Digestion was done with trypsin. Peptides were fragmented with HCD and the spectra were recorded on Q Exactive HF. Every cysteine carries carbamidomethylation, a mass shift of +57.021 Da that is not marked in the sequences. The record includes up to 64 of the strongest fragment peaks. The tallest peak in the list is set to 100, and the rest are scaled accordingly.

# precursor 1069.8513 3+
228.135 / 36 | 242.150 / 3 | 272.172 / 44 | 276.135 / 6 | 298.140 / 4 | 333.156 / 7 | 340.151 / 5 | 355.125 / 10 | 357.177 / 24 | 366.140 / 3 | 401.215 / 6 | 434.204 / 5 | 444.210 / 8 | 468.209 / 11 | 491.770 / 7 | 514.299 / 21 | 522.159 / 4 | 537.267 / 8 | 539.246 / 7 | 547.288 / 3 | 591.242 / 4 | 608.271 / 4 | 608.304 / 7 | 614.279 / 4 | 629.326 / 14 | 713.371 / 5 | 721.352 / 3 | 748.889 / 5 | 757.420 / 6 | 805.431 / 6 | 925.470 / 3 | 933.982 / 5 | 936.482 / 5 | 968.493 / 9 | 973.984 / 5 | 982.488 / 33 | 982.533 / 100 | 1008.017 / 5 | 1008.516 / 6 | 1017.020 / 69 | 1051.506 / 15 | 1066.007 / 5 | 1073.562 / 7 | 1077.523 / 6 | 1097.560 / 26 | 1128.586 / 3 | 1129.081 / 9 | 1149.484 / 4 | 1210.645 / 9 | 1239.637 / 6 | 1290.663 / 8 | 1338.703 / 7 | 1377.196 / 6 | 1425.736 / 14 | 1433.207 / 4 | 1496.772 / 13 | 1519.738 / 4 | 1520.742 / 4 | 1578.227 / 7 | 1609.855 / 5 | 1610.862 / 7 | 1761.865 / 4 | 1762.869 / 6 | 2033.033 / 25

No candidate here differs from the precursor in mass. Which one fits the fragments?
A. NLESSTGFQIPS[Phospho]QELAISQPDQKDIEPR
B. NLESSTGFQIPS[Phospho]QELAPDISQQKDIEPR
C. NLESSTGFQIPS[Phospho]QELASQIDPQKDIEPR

The answer is C. Ion types: b and y; matched: 18 for A, 17 for B and 22 for C.

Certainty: 0.99
Explained peaks: 272.172 is y2; 401.215 is y3; 514.299 is y4; 629.326 is y5; 757.420 is y6; 982.533 is y8; 491.770 is y8(2+); 1097.560 is y9; 1210.645 is y10; 1338.703 is y11; 1425.736 is y12; 713.371 is y12(2+); 1496.772 is y13; 748.889 is y13(2+); 1609.855 is y14; 805.431 is y14(2+); 933.982 is y16(2+); 1066.007 is y18(2+); 228.135 is b2; 357.177 is b3; 444.210 is b4; 1077.523 is b10; 925.470 is y16-NH3(2+); 968.493 is y17-H3PO4(2+); 2033.033 is y18-H3PO4; 1017.020 is y18-H3PO4(2+); 1073.562 is y19-H3PO4(2+); 1239.637 is y22-H3PO4(2+); 1377.196 is y25-H3PO4(2+); 340.151 is b3-NH3; 614.279 is b6-H2O; 242.150 is internal QI; 276.135 is internal FQ; 333.156 is internal GFQ; 434.204 is internal TGFQ; 522.159 is internal PS[Phospho]QE; 1610.862 is y14 iso1